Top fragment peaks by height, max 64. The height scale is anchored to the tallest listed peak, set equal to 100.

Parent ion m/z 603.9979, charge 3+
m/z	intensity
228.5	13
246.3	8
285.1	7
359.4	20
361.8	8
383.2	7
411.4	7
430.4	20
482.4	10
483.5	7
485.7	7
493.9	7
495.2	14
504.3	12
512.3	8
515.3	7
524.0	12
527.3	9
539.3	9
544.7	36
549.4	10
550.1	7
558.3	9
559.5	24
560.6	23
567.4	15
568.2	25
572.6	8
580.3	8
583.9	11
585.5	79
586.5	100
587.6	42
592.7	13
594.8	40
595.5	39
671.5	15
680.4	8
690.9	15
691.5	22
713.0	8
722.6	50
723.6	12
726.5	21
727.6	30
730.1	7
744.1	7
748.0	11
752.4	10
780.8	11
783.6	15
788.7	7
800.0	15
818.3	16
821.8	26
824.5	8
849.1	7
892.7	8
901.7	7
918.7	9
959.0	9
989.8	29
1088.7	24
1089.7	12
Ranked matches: {"LVGVDYLSAAVYEALAR": "99%"}
PTMs: none; Monoisotopic mass: 1808.9672 Da; Precursor mass error: +2.6 ppm; Matched intensity: 28%; Cleavages seen: 9 of 16; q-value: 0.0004; Order taken from the database: V2-S8, A16-R17
Identified fragments: 246.3 = y2; 359.4 = y3; 361.8 = y6 2+; 411.4 = y7 2+; 430.4 = y4; 482.4 = y9 2+; 544.7 = b11 2+; 559.5 = y5; 722.6 = y6; 723.6 = y6 M+1; 726.5 = b14 2+; 849.1 = y16 2+; 892.7 = y8; 918.7 = b9; 989.8 = b10; 1088.7 = b11; 1089.7 = b11 M+1

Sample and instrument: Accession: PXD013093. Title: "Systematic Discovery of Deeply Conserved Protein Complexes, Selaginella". The sample is from Selaginella moellendorffii. Recorded for this sample: run type: fraction series; material: green tissue; extract: native protein extract, size exclusion chromatography; fraction: SEC fraction 30. Cleavage enzyme: trypsin. The instrument used was Orbitrap Fusion Lumos. Fragment tolerance: 0.5 m/z.